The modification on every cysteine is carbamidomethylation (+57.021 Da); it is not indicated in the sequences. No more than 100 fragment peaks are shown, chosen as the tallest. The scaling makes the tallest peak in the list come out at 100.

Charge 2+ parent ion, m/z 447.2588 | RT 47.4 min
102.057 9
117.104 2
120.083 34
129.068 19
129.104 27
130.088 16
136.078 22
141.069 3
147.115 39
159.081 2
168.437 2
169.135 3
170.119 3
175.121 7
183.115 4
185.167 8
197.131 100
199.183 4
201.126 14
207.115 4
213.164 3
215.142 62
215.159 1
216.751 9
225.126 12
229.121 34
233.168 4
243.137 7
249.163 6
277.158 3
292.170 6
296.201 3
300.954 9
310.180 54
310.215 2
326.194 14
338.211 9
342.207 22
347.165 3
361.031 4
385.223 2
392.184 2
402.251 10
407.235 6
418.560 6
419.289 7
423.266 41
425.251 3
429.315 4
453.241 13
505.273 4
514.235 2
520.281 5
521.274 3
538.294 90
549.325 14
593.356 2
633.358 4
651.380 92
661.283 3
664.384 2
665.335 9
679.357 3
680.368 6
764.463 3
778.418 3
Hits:
  EILDLYK	almost certain, 98%
PTMs: none
Theoretical neutral mass: 892.4906 Da
Precursor mass error: +13.9 ppm
Intensity explained: 65%
Bond coverage: 6 of 6
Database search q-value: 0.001
Ions assigned: 147.115 (y1), 310.180 (y2), 423.266 (y3), 538.294 (y4), 651.380 (y5), 326.194 (y5++), 764.463 (y6), 243.137 (b2), 129.104 (y1-H2O), 130.088 (y1-NH3), 292.170 (y2-H2O), 520.281 (y4-H2O), 225.126 (b2-H2O), 338.211 (b3-H2O), 453.241 (b4-H2O), 102.057 (a1), 215.142 (a2), 201.126 (int LD-CO), 229.121 (int LD), 249.163 (int LY-CO), 277.158 (int LY), 342.207 (int ILD), 392.184 (int DLY), 505.273 (int LDLY), 136.078 (immonium Y)

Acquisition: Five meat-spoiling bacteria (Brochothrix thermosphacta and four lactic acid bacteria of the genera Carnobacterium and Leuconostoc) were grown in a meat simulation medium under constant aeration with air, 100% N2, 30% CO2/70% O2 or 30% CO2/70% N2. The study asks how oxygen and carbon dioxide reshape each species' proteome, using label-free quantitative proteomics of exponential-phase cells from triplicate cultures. Cleaved with trypsin. The fragmentation method was HCD, and the measurements were made on Q Exactive HF-X.